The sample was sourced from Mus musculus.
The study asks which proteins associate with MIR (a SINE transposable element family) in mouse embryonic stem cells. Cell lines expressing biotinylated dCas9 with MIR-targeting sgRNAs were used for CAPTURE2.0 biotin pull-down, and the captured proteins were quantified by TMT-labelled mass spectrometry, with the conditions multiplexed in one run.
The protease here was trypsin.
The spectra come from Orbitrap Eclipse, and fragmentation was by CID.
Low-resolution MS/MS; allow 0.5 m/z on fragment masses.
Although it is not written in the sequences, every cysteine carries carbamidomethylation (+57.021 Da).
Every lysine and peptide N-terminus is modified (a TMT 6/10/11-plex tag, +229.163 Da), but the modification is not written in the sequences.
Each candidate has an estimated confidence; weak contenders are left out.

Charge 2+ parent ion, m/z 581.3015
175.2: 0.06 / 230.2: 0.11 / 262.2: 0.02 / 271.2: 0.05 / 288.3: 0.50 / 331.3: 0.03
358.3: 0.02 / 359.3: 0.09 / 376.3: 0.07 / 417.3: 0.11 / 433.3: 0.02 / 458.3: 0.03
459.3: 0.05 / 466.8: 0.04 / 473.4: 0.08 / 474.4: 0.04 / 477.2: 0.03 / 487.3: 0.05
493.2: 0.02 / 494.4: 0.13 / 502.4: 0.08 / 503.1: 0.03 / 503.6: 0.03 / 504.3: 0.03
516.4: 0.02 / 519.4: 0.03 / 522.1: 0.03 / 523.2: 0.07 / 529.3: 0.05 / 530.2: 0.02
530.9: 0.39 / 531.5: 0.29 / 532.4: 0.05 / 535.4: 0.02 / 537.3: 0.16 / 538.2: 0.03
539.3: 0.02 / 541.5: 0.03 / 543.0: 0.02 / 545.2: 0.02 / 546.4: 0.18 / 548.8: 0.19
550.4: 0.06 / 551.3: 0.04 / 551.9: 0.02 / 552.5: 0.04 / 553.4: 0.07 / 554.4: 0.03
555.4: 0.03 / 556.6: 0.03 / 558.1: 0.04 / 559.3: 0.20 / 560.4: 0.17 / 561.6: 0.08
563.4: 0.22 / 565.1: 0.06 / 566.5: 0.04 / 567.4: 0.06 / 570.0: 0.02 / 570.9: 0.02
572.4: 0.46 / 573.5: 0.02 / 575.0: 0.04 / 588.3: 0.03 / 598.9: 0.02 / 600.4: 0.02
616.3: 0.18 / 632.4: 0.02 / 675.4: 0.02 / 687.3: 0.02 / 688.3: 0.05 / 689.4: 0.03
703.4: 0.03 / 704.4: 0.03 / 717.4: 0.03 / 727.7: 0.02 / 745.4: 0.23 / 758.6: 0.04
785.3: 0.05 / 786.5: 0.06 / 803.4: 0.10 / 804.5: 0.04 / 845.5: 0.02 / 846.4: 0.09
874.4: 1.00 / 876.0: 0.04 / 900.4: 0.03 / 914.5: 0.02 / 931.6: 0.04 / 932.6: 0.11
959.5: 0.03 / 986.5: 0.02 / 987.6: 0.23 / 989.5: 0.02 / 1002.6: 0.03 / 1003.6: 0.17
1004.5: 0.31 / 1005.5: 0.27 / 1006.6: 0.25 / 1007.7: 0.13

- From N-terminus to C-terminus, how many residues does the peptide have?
  It has 7 residues.

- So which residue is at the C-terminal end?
  Arginine (R)

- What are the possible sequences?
  EQEEELR
Confidence in the match: 98%
Other possibilities: none found

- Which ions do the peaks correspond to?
  * 175.2 = y1 +R
* 288.3 = y2 +L
* 417.3 = y3 +E
* 546.4 = y4 +E
* 675.4 = y5 +E
* 803.4 = y6 +Q
* 359.3 = b1 +E
* 487.3 = b2 +Q
* 616.3 = b3 +E
* 745.4 = b4 +E
* 874.4 = b5 +E
* 987.6 = b6 +L
* 271.2 = y2-NH3
* 529.3 = y4-NH3
* 331.3 = a1
* 459.3 = a2
* 588.3 = a3
* 846.4 = a5
* 572.4 = p-H2O^2
* 804.5 = y6 iso1